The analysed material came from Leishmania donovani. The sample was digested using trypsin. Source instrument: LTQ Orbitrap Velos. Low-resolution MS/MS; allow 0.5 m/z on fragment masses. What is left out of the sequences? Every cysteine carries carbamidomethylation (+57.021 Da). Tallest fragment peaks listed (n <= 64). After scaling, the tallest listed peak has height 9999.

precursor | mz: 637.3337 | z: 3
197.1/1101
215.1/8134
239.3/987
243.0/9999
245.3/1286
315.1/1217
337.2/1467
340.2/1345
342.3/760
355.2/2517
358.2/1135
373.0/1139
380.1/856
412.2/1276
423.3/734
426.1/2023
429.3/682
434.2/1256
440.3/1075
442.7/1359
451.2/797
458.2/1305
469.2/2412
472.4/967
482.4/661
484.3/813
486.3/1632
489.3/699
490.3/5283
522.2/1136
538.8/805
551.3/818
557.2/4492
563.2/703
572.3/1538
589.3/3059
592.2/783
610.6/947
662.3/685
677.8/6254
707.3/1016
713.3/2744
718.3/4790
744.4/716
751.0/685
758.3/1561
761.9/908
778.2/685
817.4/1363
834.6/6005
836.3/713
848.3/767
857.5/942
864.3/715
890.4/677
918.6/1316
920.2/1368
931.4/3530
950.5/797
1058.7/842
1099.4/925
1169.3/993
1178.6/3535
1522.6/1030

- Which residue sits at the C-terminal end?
  K = lysine.

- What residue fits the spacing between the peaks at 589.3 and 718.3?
  The residue mass of glutamate (E) is 129.0, which matches the gap of 129.0.

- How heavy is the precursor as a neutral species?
  (m/z − 1.00728) × 3 = 1908.979 Da.

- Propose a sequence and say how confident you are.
  LEDQAPSTHNVEVPFVK (confidence 99%)

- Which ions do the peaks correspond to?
  y3²⁺: 197.1
y5: 589.3
y6: 718.3
y7: 817.4
y8: 931.4
y12²⁺: 677.8
y15²⁺: 834.6
b2: 243.0
b3: 358.2
b4: 486.3
b5: 557.2
y5-NH3: 572.3
b3-H2O: 340.2
b4-NH3: 469.2
a2: 215.1
a4: 458.2
y4 or b9²⁺: 490.3
y13²⁺ or a7: 713.3